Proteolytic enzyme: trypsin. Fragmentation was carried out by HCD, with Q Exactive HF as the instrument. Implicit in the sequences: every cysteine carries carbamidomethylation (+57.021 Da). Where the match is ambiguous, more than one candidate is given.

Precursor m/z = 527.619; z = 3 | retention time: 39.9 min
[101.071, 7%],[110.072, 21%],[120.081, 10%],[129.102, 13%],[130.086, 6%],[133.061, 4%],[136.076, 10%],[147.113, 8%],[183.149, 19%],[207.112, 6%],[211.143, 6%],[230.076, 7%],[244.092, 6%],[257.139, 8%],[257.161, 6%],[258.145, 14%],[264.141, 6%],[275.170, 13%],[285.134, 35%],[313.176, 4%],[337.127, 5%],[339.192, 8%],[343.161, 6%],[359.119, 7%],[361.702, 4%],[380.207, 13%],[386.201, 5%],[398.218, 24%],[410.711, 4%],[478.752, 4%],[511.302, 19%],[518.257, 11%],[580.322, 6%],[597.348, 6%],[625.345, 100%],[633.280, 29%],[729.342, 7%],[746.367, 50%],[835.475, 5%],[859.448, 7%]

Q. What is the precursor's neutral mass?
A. Computed: 1579.835 Da. Method: (m/z − 1.00728) × 3.

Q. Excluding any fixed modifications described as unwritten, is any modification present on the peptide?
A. None.

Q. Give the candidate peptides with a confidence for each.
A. HFILNPLIDNEQK (confidence 99%)

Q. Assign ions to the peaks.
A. [(147.113, "y1"), (275.170, "y2"), (518.257, "y4"), (633.280, "y5"), (746.367, "y6"), (859.448, "y7"), (478.752, "y8++"), (285.134, "b2"), (398.218, "b3"), (511.302, "b4"), (625.345, "b5"), (313.176, "b5++"), (361.702, "b6++"), (835.475, "b7"), (129.102, "y1-H2O"), (130.086, "y1-NH3"), (257.161, "y2-H2O"), (258.145, "y2-NH3"), (386.201, "y3-H2O"), (729.342, "y6-NH3"), (380.207, "b3-H2O"), (257.139, "a2"), (597.348, "a5"), (183.149, "internal-PL-CO"), (211.143, "internal-PL"), (230.076, "internal-DN"), (244.092, "internal-NE"), (343.161, "internal-IDN"), (359.119, "internal-DNE"), (101.071, "immonium Q"), (110.072, "immonium H"), (120.081, "immonium F")]